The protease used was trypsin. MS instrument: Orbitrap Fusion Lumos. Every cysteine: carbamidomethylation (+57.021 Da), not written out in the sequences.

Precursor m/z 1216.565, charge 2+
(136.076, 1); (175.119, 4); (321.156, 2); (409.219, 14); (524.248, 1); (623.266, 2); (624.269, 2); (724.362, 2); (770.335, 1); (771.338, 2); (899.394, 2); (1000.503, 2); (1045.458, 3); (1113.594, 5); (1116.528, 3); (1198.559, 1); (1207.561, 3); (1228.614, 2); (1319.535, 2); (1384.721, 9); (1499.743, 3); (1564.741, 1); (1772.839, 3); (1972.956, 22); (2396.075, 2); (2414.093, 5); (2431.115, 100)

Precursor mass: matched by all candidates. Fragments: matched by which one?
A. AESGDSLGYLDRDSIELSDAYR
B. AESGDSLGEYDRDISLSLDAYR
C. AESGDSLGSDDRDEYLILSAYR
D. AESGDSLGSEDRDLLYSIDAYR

Answer: D (AESGDSLGSEDRDLLYSIDAYR). Matches among the b and y ions: 7 for A, 7 for B, 5 for C and 13 for D.

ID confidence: very high, 99%
Assigned peaks: y1 at 175.119 | y3 at 409.219 | y4 at 524.248 | y6 at 724.362 | y8 at 1000.503 | y9 at 1113.594 | y10 at 1228.614 | y11 at 1384.721 | y12 at 1499.743 | y15 at 1772.839 | y17 at 1972.956 | y20²⁺ at 1116.528 | b13 at 1319.535 | y2-NH3 at 321.156 | p-H2O²⁺ at 1207.561 | imm Y at 136.076